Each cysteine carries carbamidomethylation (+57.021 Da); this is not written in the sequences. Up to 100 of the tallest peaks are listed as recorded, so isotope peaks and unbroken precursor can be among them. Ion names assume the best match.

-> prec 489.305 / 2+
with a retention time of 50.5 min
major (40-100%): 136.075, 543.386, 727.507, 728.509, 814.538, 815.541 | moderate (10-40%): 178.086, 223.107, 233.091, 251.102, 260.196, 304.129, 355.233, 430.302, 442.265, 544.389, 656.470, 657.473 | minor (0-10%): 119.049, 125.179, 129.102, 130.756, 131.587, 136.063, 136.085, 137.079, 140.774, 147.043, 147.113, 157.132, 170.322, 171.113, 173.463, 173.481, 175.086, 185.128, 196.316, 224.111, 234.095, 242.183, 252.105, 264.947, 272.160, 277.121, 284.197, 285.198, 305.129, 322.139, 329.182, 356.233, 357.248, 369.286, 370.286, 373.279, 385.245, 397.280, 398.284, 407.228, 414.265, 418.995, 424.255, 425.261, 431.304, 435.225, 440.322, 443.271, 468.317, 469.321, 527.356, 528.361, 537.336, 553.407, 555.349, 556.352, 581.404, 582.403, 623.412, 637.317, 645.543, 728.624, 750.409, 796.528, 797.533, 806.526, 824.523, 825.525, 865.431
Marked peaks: 147.113 y1+, 260.196 y2+, 373.279 y3+, 430.302 y4+, 543.386 y5+, 656.470 y6+, 727.507 y7+, 814.538 y8+, 251.102 b2+, 322.139 b3+, 435.225 b4+, 129.102 y1-H2O+, 796.528 y8-H2O+, 233.091 b2-H2O+, 304.129 b3-H2O+, 223.107 a2+, 407.228 a4+, 157.132 int AL-CO, 171.113 int LG, 185.128 int AL, 272.160 int SAL, 284.197 int LLG, 355.233 int ALLG, 385.245 int SALL, 397.280 int LLGI, 136.075 imm Y, 137.079 imm Y isotope, 224.111 a2+ isotope, 234.095 b2-H2O+ isotope, 252.105 b2+ isotope, 285.198 int LLG isotope, 305.129 b3-H2O+ isotope, 356.233 int ALLG isotope, 398.284 int LLGI isotope, 431.304 y4+ isotope, 544.389 y5+ isotope, 657.473 y6+ isotope, 728.509 y7+ isotope, 797.533 y8-H2O+ isotope, 815.541 y8+ isotope
Peptide call: YSALLGILK
Est. probability: 0.99
Mods: none
Share of listed intensity explained: 83%
Cleavages seen: 8 of 8

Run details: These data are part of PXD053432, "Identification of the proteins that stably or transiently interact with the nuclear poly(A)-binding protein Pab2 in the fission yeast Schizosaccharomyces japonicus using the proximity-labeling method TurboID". Sample origin: Schizosaccharomyces japonicus. The sample: material: vegetative cells; genotype: Pab2-TurboID fusion; treatment: bait: Pab2-TurboID proximity labeling; extract: streptavidin enrichment of biotinylated proteins. Protease for the digest: trypsin. Precursors were fragmented using HCD; instrument: Orbitrap Fusion.